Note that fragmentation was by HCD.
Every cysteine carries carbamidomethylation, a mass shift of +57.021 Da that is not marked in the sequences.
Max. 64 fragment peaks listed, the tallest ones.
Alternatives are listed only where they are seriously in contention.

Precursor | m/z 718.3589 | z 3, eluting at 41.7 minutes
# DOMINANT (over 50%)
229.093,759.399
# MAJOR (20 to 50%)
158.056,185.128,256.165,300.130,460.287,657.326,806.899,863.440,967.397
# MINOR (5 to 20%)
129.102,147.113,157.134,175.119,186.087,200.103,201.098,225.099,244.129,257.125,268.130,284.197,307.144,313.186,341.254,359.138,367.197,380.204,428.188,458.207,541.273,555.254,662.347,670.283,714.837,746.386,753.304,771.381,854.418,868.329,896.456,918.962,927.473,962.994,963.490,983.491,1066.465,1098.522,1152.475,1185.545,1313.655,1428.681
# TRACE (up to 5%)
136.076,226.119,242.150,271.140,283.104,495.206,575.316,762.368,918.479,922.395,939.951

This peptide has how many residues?
A total of 21 residues.

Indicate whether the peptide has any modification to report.
Yes, carbamylation on the N-terminus.

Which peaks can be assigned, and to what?
  175.119 y1 +R
  460.287 y4 +ALT
  575.316 y5 +D
  662.347 y6 +S
  759.399 y7 +P
  380.204 y7(2+)
  896.456 y8 +H
  983.491 y9 +S
  1098.522 y10 +D
  1185.545 y11 +S
  1313.655 y12 +K
  657.326 y12(2+)
  1428.681 y13 +D
  714.837 y13(2+)
  771.381 y14(2+) +L
  806.899 y15(2+) +A
  863.440 y16(2+) +L
  927.473 y17(2+) +Q
  962.994 y18(2+) +A
  158.056 b2 +[Carbamyl]-GG
  229.093 b3 +A
  300.130 b4 +A
  428.188 b5 +Q
  541.273 b6 +L
  918.962 y17-17(2+)
  201.098 a3
  157.134 internal-LA-28
  185.128 internal-LA
  200.103 internal-AQ
  225.099 internal-SH
  242.150 internal-QL
  244.129 internal-DK
  271.140 internal-AAQ
  313.186 internal-AQL
  963.490 y18(2+) M+1

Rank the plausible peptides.
#1 [Carbamyl]-GGAAQLALDKSDSHPSDALTR, very high

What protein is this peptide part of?
Very long-chain specific acyl-CoA dehydrogenase, mitochondrial (ACADVL, P49748), residues 42 to 62.

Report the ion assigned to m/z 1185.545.
The peak at m/z 1185.545 is assigned to y11, which represents the last 11 residues (SDSHPSDALTR), charge 1+.

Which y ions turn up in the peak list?
y1, y4, y5, y6, y7, y8, y9, y10, y11, y12, y13, y14, y15, y16, y17 and y18.

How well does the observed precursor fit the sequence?
Theory gives m/z 718.3576; the error is then +1.9 ppm.